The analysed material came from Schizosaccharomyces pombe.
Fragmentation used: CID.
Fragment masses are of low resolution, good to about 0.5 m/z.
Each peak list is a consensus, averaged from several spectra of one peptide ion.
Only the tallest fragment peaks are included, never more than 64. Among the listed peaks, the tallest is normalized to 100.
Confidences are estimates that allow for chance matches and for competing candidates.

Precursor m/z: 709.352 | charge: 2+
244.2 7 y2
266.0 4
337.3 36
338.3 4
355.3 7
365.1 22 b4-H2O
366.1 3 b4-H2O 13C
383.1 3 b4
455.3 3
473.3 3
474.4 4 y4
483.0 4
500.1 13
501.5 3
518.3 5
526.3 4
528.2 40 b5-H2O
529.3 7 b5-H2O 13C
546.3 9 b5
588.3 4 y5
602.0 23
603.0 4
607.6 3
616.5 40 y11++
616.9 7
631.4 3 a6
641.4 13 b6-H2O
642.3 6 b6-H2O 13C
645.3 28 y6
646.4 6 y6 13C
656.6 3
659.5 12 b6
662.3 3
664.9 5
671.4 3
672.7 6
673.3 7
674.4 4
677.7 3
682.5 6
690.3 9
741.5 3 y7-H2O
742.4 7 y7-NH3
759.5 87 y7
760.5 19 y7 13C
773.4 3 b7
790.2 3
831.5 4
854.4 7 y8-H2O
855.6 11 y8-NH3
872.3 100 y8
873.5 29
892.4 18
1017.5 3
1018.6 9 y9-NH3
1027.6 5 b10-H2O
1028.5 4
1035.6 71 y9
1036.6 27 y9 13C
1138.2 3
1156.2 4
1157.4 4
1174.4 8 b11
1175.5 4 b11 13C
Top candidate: EGPVYINGNTEPK - firm
Formula: C62H96N16O22 | Calculated mass: 1416.6885 Da | Protein: Lactoylglutathione lyase (glo1, Q09751) | Residues: 86-98 | Species: Schizosaccharomyces pombe | Residues the ladder does not order: E1-G2, P3-V4, T10-E11, P12-K13